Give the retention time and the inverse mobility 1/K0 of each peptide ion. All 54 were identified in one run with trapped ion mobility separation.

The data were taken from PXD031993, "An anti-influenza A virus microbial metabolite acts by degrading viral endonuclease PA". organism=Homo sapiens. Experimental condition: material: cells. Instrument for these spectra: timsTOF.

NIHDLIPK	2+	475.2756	29.1	0.850
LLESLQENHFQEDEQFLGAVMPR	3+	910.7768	74.7	1.009
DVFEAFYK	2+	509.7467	57.4	0.834
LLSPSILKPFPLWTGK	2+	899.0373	79.4	1.159
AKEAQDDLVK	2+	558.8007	8.4	0.905
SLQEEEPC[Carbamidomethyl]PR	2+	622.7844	13.5	0.919
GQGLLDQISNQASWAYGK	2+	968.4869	65.8	1.167
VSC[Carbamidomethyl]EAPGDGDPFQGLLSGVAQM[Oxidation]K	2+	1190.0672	72.4	1.301
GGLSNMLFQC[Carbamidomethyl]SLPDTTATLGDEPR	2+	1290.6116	75.5	1.336
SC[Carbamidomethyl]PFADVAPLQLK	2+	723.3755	61.8	1.006
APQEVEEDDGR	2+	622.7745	8.0	0.940
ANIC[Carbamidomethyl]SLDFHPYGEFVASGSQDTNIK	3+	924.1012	59.3	1.138
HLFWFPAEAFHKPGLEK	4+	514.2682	56.9	0.826
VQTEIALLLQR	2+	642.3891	64.0	0.962
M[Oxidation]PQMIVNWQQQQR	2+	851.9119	42.0	1.071
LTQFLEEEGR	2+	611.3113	35.0	0.930
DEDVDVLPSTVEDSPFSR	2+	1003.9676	64.0	1.164
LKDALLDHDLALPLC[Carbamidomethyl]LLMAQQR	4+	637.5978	82.5	0.947
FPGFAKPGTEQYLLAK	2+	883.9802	51.5	1.160
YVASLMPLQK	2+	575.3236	46.8	0.913
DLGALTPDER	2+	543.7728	32.0	0.887
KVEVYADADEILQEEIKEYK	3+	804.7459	64.2	1.034
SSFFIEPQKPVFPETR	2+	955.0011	56.6	1.202
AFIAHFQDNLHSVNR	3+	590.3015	34.0	0.871
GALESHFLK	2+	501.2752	25.8	0.882
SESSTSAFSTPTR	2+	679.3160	17.3	0.952
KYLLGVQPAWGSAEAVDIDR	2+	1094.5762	60.4	1.265
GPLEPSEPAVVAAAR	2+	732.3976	39.7	1.005
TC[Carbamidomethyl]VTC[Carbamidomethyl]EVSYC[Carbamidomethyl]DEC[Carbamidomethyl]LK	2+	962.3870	34.0	1.134
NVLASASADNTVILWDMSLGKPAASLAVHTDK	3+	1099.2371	76.4	1.184
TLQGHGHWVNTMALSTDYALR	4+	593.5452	47.4	0.907
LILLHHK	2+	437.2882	12.8	0.833
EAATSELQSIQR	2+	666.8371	26.3	0.960
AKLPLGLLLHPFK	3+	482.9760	66.2	0.817
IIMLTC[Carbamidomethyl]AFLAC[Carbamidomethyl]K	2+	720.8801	73.6	1.023
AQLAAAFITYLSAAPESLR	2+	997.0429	86.8	1.191
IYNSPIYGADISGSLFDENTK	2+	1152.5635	69.0	1.284
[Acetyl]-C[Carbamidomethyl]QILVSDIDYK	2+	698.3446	64.1	0.989
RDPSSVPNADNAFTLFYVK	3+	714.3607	67.0	0.900
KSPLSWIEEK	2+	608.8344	43.9	0.956
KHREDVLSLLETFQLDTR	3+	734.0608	73.6	0.909
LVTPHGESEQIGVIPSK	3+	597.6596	33.7	0.879
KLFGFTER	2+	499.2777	31.8	0.865
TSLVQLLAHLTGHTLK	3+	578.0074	78.6	0.867
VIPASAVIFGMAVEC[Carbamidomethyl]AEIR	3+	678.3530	85.5	1.008
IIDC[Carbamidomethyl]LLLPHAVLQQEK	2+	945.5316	62.7	1.184
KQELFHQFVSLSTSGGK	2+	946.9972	43.4	1.155
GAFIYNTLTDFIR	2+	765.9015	82.2	1.053
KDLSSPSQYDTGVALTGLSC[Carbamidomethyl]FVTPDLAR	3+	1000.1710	77.9	1.068
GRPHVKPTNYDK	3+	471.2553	7.2	0.805
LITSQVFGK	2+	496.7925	38.0	0.839
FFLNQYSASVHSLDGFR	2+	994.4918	63.6	1.192
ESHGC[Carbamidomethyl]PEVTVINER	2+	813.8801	21.7	1.043
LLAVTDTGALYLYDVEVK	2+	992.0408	79.1	1.193